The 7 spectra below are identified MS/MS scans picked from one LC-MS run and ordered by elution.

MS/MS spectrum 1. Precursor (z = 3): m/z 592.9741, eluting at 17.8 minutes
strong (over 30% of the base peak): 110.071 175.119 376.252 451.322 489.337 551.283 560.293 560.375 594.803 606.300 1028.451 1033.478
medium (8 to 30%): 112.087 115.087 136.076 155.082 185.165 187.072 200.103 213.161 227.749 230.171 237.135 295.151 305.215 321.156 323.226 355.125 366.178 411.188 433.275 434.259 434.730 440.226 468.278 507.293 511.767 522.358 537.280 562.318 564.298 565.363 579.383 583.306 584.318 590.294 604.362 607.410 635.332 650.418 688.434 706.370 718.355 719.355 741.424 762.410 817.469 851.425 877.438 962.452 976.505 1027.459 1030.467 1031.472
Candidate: (+304.21)-ALAQEDQGAGEVER, probability 99%
Formula: C67[13C]7H122N20[15N]2O28
Precursor mass error: +1.7 ppm
Protein: Spectrin beta chain, non-erythrocytic 2 (SPTBN2, O15020)
Order not shown by the fragments: D6-A9, G10-E13
Ion assignments:
b2: 489.337
y1: 175.119
b3: 560.375
b1: 376.252
b4: 688.434
whole tag: 305.215
y5(2+): 295.151
R-NH3 immonium: 112.087
b5: 817.469

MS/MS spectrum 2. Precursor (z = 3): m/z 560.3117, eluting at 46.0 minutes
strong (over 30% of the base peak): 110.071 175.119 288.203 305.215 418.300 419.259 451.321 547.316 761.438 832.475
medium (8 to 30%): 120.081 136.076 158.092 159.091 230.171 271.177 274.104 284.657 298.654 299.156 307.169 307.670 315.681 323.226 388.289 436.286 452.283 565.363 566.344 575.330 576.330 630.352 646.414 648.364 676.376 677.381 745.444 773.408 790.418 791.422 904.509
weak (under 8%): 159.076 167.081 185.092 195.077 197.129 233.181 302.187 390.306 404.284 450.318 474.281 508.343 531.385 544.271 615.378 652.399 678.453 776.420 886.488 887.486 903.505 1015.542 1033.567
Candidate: (+304.21)-NQTQLNTTWLR, probability 99%
Formula: C67[13C]7H120N20[15N]2O22
Precursor mass error: +0.6 ppm
Protein: Pseudouridylate synthase 7 homolog (PUS7, Q96PZ0)
Order not shown by the fragments: none
Ion assignments:
y2: 288.203
b1: 419.259
y1: 175.119
whole tag: 305.215
b2: 547.316
y6: 790.418
b3: 648.364
y2-NH3: 271.177
W immonium: 159.091
b3-H2O: 630.352
y1-NH3: 158.092
y4: 575.330
y5: 676.376
b4: 776.420
y7: 903.505
y3: 474.281

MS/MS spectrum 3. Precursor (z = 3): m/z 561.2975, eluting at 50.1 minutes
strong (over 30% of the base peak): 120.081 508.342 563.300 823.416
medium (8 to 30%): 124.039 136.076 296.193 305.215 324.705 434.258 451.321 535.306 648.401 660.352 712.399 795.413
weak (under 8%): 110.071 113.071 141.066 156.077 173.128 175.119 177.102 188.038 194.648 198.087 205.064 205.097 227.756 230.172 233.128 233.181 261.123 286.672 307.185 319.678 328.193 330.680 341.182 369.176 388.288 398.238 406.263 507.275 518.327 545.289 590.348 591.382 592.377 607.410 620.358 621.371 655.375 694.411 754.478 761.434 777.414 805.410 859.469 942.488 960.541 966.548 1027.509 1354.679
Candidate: (+304.21)-EEPYFGM(+15.99)GK(+304.21), probability 99%
Formula: C64[13C]14H118N12[15N]4O22S
Precursor mass error: +1.7 ppm
Protein: Alpha-ketoglutarate-dependent dioxygenase FTO (FTO, Q9C0B1)
Order not shown by the fragments: none
Ion assignments:
F immonium: 120.081
b2: 563.300
y2: 508.342
b4: 823.416
y4-CH4SO: 648.401
y1: 451.321
b1: 434.258
b3: 660.352
Y immonium: 136.076
y3-CH4SO(2+): 296.193
a2: 535.306
y4: 712.399
whole tag: 305.215
y3-CH4SO: 591.382
int(PY-CO): 233.128
int(FG): 205.097
int(GM(+15.99)): 205.064
y3(2+): 328.193
y3: 655.375
a1: 406.263
b4-H2O: 805.410
b6: 1027.509
b2-H2O: 545.289
y5: 859.469
int(FG-CO): 177.102
int(PY): 261.123
y3-NH3(2+): 319.678

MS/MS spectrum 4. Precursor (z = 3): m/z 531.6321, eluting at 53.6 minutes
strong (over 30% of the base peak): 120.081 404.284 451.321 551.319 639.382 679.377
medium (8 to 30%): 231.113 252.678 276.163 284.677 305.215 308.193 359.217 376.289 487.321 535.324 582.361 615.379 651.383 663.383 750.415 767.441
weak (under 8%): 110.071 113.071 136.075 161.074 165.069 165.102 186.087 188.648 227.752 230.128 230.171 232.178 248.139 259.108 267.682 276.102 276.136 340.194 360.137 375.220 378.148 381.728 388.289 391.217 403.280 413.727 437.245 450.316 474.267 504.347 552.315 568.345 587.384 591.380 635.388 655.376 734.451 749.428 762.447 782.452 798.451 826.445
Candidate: (+304.21)-VM(+15.99)QFQGMK(+304.21), probability 99%
Formula: C58[13C]14H119N13[15N]4O18S2
Precursor mass error: +2.1 ppm
Protein: Legumain (LGMN, Q99538)
Order not shown by the fragments: none
Ion assignments:
F immonium: 120.081
b1: 404.284
y3: 639.382
y1: 451.321
b2: 551.319
b3: 679.377
y4-NH3: 750.415
a1: 376.289
b3-CH4SO: 615.379
b2-CH4SO: 487.321
whole tag: 305.215
y2: 582.361
y4: 767.441
a3: 651.383
b4: 826.445
int(QF): 276.136
b4-CH4SO: 762.447
y4-H2O: 749.428
a4: 798.451
int(M(+15.99)Q): 276.102
int(QG): 186.087
int(QF-CO): 248.139

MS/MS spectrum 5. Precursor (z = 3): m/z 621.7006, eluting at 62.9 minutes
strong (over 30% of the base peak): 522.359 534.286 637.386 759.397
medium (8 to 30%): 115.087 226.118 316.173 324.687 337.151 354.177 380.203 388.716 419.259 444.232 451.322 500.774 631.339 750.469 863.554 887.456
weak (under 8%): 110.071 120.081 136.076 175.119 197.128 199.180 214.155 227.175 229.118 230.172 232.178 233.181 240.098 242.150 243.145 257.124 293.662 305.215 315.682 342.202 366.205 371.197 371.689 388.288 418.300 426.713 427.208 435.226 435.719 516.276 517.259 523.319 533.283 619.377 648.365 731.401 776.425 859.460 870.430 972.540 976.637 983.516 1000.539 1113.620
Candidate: (+304.21)-NDPQQLLLDAK(+304.21), probability 99%
Formula: C70[13C]14H141N17[15N]4O25
Precursor mass error: +2.2 ppm
Protein: Unconventional myosin-Vb (MYO5B, Q9ULV0)
Order not shown by the fragments: none
Ion assignments:
b2: 534.286
y3: 637.386
b4: 759.397
y2: 522.359
b5: 887.456
y4: 750.469
y1: 451.322
int(PQ): 226.118
b3: 631.339
y5: 863.554
b1: 419.259
int(PQQ): 354.177
b6: 1000.539
int(LL-CO): 199.180
whole tag: 305.215
a4: 731.401
a5: 859.460
int(QL-CO): 214.155
int(LL): 227.175
int(QL): 242.150
b2-NH3: 517.259
int(LD): 229.118
y3-H2O: 619.377
b5-NH3: 870.430
y6: 976.637
int(QQ): 257.124
b2-H2O: 516.276
b6-NH3: 983.516
a6: 972.540
int(LLD): 342.202
b7: 1113.620

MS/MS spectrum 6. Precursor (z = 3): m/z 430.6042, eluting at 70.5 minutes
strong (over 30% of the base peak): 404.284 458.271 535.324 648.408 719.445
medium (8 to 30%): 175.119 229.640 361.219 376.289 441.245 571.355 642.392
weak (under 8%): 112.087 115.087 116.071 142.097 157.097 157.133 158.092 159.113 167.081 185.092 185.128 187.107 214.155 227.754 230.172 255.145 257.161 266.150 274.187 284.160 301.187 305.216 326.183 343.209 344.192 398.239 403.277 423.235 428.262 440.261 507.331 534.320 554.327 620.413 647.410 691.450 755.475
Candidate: (+304.21)-VMLALPSVR, probability 99%
Formula: C52[13C]7H105N13[15N]2O14S
Precursor mass error: +3.6 ppm
Protein: Protein phosphatase 1 regulatory subunit 7 (PPP1R7, Q15435)
Order not shown by the fragments: none
Ion assignments:
y4: 458.271
b2: 535.324
b3: 648.408
b1: 404.284
b4: 719.445
y1: 175.119
y4(2+): 229.640
y3: 361.219
y6: 642.392
y4-NH3: 441.245
y5: 571.355
a1: 376.289
a3: 620.413
int(PS): 185.092
y2-NH3: 257.161
y1-NH3: 158.092
whole tag: 305.216
y4-H2O: 440.261
int(SV-CO): 159.113
y3-NH3: 344.192
int(PSV-H2O): 266.150
y2: 274.187
int(PS-H2O): 167.081
int(SV): 187.107
y7: 755.475
int(LA-CO): 157.133
a2: 507.331
int(PS-CO): 157.097
a4: 691.450
int(PSV): 284.160
int(LA): 185.128
R-NH3 immonium: 112.087
y3-H2O: 343.209
y5-NH3: 554.327

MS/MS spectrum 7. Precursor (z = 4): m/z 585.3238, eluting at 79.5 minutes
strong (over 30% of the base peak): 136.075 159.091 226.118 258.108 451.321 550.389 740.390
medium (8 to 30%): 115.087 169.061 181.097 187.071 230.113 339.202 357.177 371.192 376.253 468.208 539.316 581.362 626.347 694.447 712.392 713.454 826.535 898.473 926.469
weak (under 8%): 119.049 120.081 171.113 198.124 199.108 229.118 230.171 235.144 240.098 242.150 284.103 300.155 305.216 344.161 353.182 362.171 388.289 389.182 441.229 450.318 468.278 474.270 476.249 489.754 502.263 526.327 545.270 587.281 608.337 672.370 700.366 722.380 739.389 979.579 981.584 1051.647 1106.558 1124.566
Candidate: (+304.21)-AYSNWPTYPQLYVK(+304.21), probability 99%
Formula: C100[13C]14H166N20[15N]4O28
Precursor mass error: +0.3 ppm
Protein: Glutaredoxin-3 (GLRX3, O76003)
Order not shown by the fragments: P6-T7, P9-Q10
Ion assignments:
W immonium: 159.091
Y immonium: 136.075
b4: 740.390
y1: 451.321
y2: 550.389
int(PQ): 226.118
y3: 713.454
b5: 926.469
int(PT-H2O): 181.097
b2: 539.316
b1: 376.253
b3: 626.347
int(PQL): 339.202
y4: 826.535
a5: 898.473
a4: 712.392
int(PTY-H2O): 344.161
int(PT): 199.108
y6: 1051.647
b4-H2O: 722.380
b3-H2O: 608.337
int(PTYPQ): 587.281
int(PQ-CO): 198.124
whole tag: 305.216
int(QL): 242.150
int(PTY): 362.171
int(YPQL): 502.263
int(PT-CO): 171.113
b7-H2O: 1106.558
int(PTYPQL): 700.366
int(YPQ): 389.182
y6(2+): 526.327
b7: 1124.566

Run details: Taxon: Homo sapiens. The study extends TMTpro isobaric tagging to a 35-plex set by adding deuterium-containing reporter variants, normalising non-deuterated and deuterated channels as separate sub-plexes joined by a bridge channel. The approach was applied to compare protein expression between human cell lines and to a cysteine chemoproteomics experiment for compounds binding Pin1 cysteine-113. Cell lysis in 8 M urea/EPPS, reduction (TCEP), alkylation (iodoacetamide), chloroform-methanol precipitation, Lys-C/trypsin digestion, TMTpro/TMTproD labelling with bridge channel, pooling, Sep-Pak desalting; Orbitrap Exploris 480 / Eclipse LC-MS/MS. Cleavage enzyme: trypsin. The experiment used HCD for fragmentation.